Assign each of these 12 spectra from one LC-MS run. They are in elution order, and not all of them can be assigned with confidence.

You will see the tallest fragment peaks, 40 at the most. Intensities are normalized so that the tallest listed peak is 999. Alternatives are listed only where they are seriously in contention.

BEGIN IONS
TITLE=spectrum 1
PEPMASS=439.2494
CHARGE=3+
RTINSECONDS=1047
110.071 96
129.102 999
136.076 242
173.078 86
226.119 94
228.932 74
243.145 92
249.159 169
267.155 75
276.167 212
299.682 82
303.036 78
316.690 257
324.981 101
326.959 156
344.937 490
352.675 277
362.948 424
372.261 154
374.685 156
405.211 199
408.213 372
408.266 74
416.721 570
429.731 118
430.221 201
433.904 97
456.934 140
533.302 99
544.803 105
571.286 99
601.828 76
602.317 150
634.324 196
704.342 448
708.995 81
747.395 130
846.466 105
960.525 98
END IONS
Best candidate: LNKNVDVKETR
Confidence: 99%
Other candidates: -
Protein match: Spore membrane component (BATR1942_09340, A0ABM5LYI6)
Residues: 386-396
Taxon: Bacillus atrophaeus
Fragment annotation: y2 +TR at 276.167, y3 +E at 405.211, y4 +K at 533.302, y4++ at 267.155, y5++ +V at 316.690, y6 +D at 747.395, y7 +V at 846.466, y8 +N at 960.525, y9++ +K at 544.803, y10++ +N at 601.828

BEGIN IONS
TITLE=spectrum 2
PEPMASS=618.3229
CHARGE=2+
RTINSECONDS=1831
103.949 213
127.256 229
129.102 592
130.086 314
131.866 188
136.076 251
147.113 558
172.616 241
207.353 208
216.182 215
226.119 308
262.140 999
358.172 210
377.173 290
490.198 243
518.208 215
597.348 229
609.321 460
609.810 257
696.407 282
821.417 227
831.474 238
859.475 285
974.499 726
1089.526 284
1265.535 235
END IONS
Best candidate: QRIQAVYDDK
Confidence: 99%
Other candidates: -
Protein match: Metalloprotease (BATR1942_06230, A0ABM5LWT2)
Residues: 144-153
Taxon: Bacillus atrophaeus
Fragment annotation: y1 +K at 147.113, y2 +D at 262.140, y3 +D at 377.173, b5 at 597.348, b6 +V at 696.407, b7 +Y at 859.475, b8 +D at 974.499, b9 +D at 1089.526, y1-H2O at 129.102, y1-NH3 at 130.086, precursor-H2O++ at 609.321, precursor-NH3++ at 609.810, Imm-Y at 136.076

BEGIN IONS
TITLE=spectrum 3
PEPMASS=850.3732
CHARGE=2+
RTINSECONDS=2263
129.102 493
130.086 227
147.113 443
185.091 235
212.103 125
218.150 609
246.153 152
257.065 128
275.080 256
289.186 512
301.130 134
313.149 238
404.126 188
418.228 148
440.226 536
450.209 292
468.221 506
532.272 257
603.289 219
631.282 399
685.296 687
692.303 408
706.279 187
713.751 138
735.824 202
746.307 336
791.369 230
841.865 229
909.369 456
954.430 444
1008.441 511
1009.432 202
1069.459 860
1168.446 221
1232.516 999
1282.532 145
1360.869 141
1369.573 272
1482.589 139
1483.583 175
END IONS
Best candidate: GATTHYDYVC[Carbamidomethyl]NEAAK
Confidence: 99%
Other candidates: -
Protein match: 6,7-dimethyl-8-ribityllumazine synthase (ribH, A0ABM5LYD6)
Residues: 84-98
Taxon: Bacillus atrophaeus
Fragment annotation: y1 +K at 147.113, y2 +A at 218.150, y3 +A at 289.186, y4 +E at 418.228, y5 +N at 532.272, y6 +C[Carbamidomethyl] at 692.303, y7 +V at 791.369, y8 +Y at 954.430, y9 +D at 1069.459, y10 +Y at 1232.516, y11 +H at 1369.573, y11++ at 685.296, y12++ +T at 735.824, b5 at 468.221, b6 +Y at 631.282, b7 +D at 746.307, b8 +Y at 909.369, b9 +V at 1008.441, b12++ +C[Carbamidomethyl]NE at 706.279, b13 +A at 1482.589, y1-H2O at 129.102, y1-NH3 at 130.086, b3-H2O at 212.103, b4-H2O at 313.149, b5-H2O at 450.209, a5 at 440.226, a6 at 603.289, precursor-NH3++ at 841.865, internal C[Carbamidomethyl]N at 275.080, internal HY at 301.130, internal C[Carbamidomethyl]NE at 404.126, b13 isotope at 1483.583

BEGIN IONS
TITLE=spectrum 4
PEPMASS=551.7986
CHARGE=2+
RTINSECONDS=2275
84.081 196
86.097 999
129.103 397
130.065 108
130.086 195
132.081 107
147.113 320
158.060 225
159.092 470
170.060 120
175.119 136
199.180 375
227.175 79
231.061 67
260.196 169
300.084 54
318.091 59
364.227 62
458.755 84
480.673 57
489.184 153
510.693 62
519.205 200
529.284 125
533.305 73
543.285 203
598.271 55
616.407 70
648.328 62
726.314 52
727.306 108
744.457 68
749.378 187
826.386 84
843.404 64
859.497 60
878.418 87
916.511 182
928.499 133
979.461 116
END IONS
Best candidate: WGDQKEVLK
Confidence: 99%
Other candidates: -
Protein match: Methylenetetrahydrofolate--tRNA-(uracil-5-)-methyltransferase TrmFO (trmFO, A0ABN3Z854)
Residues: 286-294
Taxon: Bacillus atrophaeus
Fragment annotation: y1 +K at 147.113, y2 +L at 260.196, y5 +KEV at 616.407, y6 +Q at 744.457, y7 +D at 859.497, y8 +G at 916.511, y8++ at 458.755, b7 at 843.404, y1-H2O at 129.103, y1-NH3 at 130.086, y6-NH3++ at 364.227, b5-NH3 at 598.271, b6-H2O at 726.314, b6-NH3 at 727.306, b7-NH3 at 826.386, precursor-NH3++ at 543.285, Imm-K-NH3 at 84.081, Imm-L/I at 86.097, Imm-W at 159.092

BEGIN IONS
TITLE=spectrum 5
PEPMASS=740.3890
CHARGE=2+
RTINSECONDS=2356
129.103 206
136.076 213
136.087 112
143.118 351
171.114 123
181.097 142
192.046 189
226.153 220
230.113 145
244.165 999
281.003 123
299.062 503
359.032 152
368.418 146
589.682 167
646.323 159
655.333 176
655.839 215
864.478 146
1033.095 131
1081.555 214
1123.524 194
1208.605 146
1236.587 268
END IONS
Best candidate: AVTQSESKYEIPK
Confidence: 90%
Other candidates: -
Protein match: HTH cro/C1-type domain-containing protein (BATR1942_06255, A0ABM5LWZ9)
Residues: 146-158
Taxon: Bacillus atrophaeus
Fragment annotation: y2 +PK at 244.165, y7 at 864.478, y10 +QSE at 1208.605, y11++ +T at 655.333, b2 +AV at 171.114, b10 at 1123.524, y1-H2O at 129.103, y2-H2O at 226.153, y11-H2O++ at 646.323, a2 at 143.118, internal TQ at 230.113, Imm-Y at 136.076, y11++ isotope at 655.839

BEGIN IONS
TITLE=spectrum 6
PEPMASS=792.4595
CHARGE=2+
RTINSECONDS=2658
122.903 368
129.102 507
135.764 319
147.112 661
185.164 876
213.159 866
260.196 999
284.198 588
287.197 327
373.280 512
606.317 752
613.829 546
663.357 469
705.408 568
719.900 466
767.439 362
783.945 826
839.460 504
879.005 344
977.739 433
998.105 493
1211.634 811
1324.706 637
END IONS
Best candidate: VLAVNRGEKEDILK
Confidence: 90%
Other candidates: -
Protein match: RNA helicase (BATR1942_21115, A0ABM5M4F1)
Residues: 226-239
Taxon: Bacillus atrophaeus
Fragment annotation: y1 +K at 147.112, y2 +L at 260.196, y3 +I at 373.280, b2 +VL at 213.159, b3 +A at 284.198, b8 at 839.460, b11 +KED at 1211.634, b11++ at 606.317, b12 +I at 1324.706, y1-H2O at 129.102, a2 at 185.164, precursor-NH3++ at 783.945

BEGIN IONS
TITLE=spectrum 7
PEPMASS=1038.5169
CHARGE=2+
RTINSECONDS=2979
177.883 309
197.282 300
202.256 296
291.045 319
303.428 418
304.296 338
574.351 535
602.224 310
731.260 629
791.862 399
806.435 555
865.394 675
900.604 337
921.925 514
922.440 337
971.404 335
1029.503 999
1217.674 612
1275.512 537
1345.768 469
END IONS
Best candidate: FSDDHEKSDDVKVNILSK
Confidence: 90%
Other candidates: -
Protein match: ATP-dependent zinc metalloprotease FtsH (ftsH, A0ABN3ZFS3)
Residues: 611-628
Taxon: Bacillus atrophaeus
Fragment annotation: y5 at 574.351, y8 +VKV at 900.604, y11 +SDD at 1217.674, y12 +K at 1345.768, y14++ +HE at 806.435, b5 at 602.224, b6 +E at 731.260, b11 at 1275.512, b15++ at 865.394, precursor-H2O++ at 1029.503

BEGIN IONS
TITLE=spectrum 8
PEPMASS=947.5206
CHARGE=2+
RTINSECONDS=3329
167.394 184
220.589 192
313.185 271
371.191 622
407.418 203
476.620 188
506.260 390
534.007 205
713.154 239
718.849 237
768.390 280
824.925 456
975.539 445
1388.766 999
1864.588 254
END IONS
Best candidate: YKDVPSKTPAYGEVLVK
Confidence: 90%
Other candidates: -
Protein match: Oxidoreductase (BATR1942_07305, A0ABN3Z8R7)
Residues: 17-33
Taxon: Bacillus atrophaeus
Fragment annotation: y9 at 975.539, y13 at 1388.766, b4 at 506.260, b13++ at 718.849, b14++ +V at 768.390, b15++ +L at 824.925, internal PSK at 313.185

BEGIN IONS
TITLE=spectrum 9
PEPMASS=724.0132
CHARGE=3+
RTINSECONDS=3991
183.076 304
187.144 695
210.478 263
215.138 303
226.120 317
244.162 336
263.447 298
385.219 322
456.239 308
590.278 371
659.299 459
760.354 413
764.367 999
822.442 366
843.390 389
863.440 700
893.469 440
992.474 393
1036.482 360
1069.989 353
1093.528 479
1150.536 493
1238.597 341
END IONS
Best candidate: GKAQPDYM[Oxidation]LGTEVSMYHVK
Confidence: 90%
Other candidates: -
Protein match: Monooxygenase (BATR1942_01160, A0ABN3Z619)
Residues: 81-99
Taxon: Bacillus atrophaeus
Fragment annotation: y6 at 764.367, y7 +V at 863.440, y8 +E at 992.474, y9 +T at 1093.528, y10 +G at 1150.536, b4 at 385.219, b7 +PDY at 760.354, b8-CH4SO at 843.390

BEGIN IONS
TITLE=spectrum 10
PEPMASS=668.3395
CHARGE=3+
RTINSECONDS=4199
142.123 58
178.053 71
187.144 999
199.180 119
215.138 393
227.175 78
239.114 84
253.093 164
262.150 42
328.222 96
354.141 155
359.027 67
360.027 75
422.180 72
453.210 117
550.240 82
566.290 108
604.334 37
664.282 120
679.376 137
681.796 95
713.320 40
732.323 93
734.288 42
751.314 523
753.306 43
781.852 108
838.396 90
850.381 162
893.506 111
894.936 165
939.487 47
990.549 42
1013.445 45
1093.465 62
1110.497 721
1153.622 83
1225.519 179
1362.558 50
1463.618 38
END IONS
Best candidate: TIIIVTHDPYVSNQC[Carbamidomethyl]SR
Confidence: 99%
Other candidates: -
Protein match: ABC transporter domain-containing protein (BATR1942_20275, A0ABM5M4A2)
Residues: 193-209
Taxon: Bacillus atrophaeus
Fragment annotation: y2 +SR at 262.150, y3 +C[Carbamidomethyl] at 422.180, y4 +Q at 550.240, y5 +N at 664.282, y6 +S at 751.314, y7 +V at 850.381, y8 +Y at 1013.445, y9 +P at 1110.497, y10 +D at 1225.519, y11++ +H at 681.796, y12 +T at 1463.618, y12++ at 732.323, y13++ +V at 781.852, y14++ +I at 838.396, y15++ +I at 894.936, b2 +TI at 215.138, b3 +I at 328.222, b8 at 893.506, b10 +PY at 1153.622, y6-NH3 at 734.288, y9-NH3 at 1093.465, a2 at 187.144, internal II-CO at 199.180, internal II at 227.175, internal TH at 239.114, internal HD at 253.093, internal THD at 354.141, internal VTHD at 453.210

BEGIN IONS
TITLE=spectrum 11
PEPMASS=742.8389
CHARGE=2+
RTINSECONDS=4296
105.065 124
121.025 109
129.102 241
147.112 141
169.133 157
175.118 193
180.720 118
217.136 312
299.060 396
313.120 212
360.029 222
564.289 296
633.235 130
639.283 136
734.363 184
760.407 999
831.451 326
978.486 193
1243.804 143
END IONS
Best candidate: IMDM[Oxidation]M[Oxidation]APVGFGQR
Confidence: 65%
Other candidates: IM[Oxidation]DMM[Oxidation]APVGFGQR (25%)
The fragments leave the site open.
Protein match: Transcription termination factor Rho (rho, A0ABM5M231)
Residues: 160-172
Taxon: Bacillus atrophaeus
Fragment annotation for the first candidate: y1 +R at 175.118, y5 at 564.289, y7 +PV at 760.407, y8 +A at 831.451, y9 +M[Oxidation] at 978.486, a2 at 217.136

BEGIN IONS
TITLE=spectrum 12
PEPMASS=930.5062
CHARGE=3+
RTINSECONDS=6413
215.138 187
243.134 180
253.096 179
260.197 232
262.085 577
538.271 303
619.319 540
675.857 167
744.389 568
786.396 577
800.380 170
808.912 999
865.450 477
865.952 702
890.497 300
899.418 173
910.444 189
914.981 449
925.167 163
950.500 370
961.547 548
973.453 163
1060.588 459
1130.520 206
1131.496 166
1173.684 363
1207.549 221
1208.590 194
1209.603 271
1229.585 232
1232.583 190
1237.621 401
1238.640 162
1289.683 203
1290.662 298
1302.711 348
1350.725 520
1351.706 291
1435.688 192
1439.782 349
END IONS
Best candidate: RTLAWHETLEIHELVAFQANGLIK
Confidence: 90%
Other candidates: -
Protein match: Spore coat protein F (BATR1942_18365, A0ABN3ZF13)
Residues: 5-28
Taxon: Bacillus atrophaeus
Fragment annotation: y2 +IK at 260.197, y8 at 890.497, y9 +A at 961.547, y10 +V at 1060.588, y11 +L at 1173.684, y12 +E at 1302.711, y13 +H at 1439.782, b10 at 1237.621, b10++ at 619.319, b11 +I at 1350.725, b11++ at 675.857, b12++ +H at 744.389, b13++ +E at 808.912, b14++ +L at 865.450, b15++ +V at 914.981, b16++ +A at 950.500, b13-NH3++ at 800.380, internal TL at 215.138, internal LE at 243.134, b14++ isotope at 865.952

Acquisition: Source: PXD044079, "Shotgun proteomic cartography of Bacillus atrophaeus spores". Material from Bacillus atrophaeus ATCC 9372 was analysed. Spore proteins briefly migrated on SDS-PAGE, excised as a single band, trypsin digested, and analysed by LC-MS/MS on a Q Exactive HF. enzyme=trypsin. Instrument = Q Exactive HF.